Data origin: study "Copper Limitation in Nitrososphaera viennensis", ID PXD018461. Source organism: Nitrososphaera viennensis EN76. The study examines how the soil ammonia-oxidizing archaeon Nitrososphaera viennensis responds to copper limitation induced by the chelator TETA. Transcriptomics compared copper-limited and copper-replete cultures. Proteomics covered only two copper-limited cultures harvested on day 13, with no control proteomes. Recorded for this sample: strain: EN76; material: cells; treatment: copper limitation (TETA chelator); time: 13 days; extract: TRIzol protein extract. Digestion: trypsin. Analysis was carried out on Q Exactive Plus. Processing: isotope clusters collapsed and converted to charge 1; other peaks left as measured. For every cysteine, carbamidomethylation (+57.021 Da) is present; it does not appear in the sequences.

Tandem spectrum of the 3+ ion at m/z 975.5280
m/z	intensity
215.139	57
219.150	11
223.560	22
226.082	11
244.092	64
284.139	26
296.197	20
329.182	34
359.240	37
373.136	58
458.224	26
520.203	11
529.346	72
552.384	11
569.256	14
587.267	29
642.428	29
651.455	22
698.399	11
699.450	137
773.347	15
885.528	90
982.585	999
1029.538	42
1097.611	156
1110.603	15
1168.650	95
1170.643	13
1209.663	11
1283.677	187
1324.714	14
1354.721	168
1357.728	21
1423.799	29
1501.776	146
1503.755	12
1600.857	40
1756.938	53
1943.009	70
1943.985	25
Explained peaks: 359.24 -> y3 +ALR | 529.35 -> y5 +GI | 642.43 -> y6 +L | 699.45 -> y7 +G | 885.53 -> y8 +W | 982.59 -> y9 +P | 1097.61 -> y10 +D | 1168.65 -> y11 +A | 1283.68 -> y12 +D | 1354.72 -> y13 +A | 1501.78 -> y14 +F | 1600.86 -> y15 +V | 215.14 -> b2 +TL | 329.18 -> b3 +N | 458.22 -> b4 +E | 587.27 -> b5 +E | 773.35 -> b6 +W | 1029.54 -> b8 +KK | 1324.71 -> b11 +PVV | 1423.80 -> b12 +V | 1756.94 -> b15 +FAD | 1943.01 -> b17 +AD | 569.26 -> b5-H2O | 226.08 -> int. NE-H2O | 244.09 -> int. NE | 284.14 -> int. PW | 296.20 -> int. PVV | 373.14 -> int. NEE
Candidates, best first:
1. TLNEEWKKPVVVFADADPWGLGIALR | 99%
Bond coverage: 18 of 25